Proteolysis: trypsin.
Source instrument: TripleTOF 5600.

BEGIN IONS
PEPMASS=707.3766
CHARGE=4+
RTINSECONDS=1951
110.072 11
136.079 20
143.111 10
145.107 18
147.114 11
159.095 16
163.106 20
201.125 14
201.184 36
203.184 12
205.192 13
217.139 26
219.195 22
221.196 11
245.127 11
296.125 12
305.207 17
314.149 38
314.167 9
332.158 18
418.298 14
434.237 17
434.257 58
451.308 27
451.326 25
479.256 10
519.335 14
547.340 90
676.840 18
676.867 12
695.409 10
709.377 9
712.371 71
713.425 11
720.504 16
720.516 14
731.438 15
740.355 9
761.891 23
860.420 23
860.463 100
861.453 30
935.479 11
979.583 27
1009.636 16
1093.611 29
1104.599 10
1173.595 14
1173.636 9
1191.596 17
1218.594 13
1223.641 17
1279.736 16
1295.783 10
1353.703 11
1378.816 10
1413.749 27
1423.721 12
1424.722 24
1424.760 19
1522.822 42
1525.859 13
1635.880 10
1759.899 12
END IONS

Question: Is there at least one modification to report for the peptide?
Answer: Yes, it is modified: an iTRAQ 8-plex tag on the N-terminus and an iTRAQ 8-plex tag on K20.

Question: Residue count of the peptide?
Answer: Residues: 20.

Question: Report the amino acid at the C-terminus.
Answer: Lysine, i.e. K.

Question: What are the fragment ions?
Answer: 451.33 -> y(1) +K[iTRAQ8plex] | 720.50 -> y(3) +LR | 979.58 -> y(6) +SGD | 1223.64 -> y(8) +ED | 676.84 -> y(9)²⁺ +E | 1423.72 -> y(10) +A | 712.37 -> y(10)²⁺ | 1522.82 -> y(11) +V | 761.89 -> y(11)²⁺ | 1635.88 -> y(12) +L | 935.48 -> y(14)²⁺ +FS | 434.26 -> b(1) +[iTRAQ8plex]-E | 547.34 -> b(2) +L | 731.44 -> b(4) +PS | 860.46 -> b(5) +E | 1104.60 -> b(7) +PF | 1191.60 -> b(8) +S | 713.43 -> b(4)-H2O | 1173.60 -> b(8)-H2O | 519.34 -> a(2) | 1413.75 -> precursor²⁺ | 201.13 -> int SL | 245.13 -> int PF | 314.15 -> int PFS-H2O | 332.16 -> int PFS

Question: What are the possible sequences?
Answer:
- [iTRAQ8plex]-ELPSEPFSLVAEEDSGDLRK[iTRAQ8plex] - secure, 99%

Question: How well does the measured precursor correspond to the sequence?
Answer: m/z (calc) = 707.3800; error = -4.8 ppm.

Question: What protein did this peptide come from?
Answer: 3'(2'),5'-bisphosphate nucleotidase (Ahy_B03g062042, A0A444ZSZ3), residues 129 to 148.

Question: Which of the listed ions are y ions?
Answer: y1, y3, y6, y8, y9, y10, y11, y12 and y14.